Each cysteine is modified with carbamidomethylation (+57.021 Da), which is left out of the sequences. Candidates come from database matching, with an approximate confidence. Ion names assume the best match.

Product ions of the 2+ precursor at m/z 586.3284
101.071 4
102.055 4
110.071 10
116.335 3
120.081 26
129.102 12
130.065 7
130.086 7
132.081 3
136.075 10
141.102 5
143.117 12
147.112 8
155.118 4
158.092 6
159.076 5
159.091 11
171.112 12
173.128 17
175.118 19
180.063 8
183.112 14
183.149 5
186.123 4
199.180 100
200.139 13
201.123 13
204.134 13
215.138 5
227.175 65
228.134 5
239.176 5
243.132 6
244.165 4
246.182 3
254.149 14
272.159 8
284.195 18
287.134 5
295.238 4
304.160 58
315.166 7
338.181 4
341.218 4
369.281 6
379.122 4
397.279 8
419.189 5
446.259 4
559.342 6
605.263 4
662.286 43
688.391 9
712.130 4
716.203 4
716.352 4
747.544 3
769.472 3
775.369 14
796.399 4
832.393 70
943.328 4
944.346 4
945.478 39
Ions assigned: 102.06 (imm(E)), 143.12 (int(IG-28)), 158.09 (y1-17), 159.09 (imm(W)), 171.11 (int(IG)), 175.12 (y1), 199.18 (a2), 227.18 (b2), 228.13 (int(GLG)), 284.20 (int(LIG)), 287.13 (y2-17), 304.16 (y2), 341.22 (int(IGLG)), 397.28 (b4), 419.19 (y3), 605.26 (y4), 662.29 (y5), 775.37 (y6), 832.39 (y7), 945.48 (y8)
Peptide call: LLIGLGWDER [fair, 70%]; ILIGLGWDER [speculative, 25%]
The I/L forms fit the peaks equally well.
Precursor neutral mass: 1170.642 Da

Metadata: The digestion used trypsin. Mass spectrometer: Q Exactive. Fragmentation method: HCD.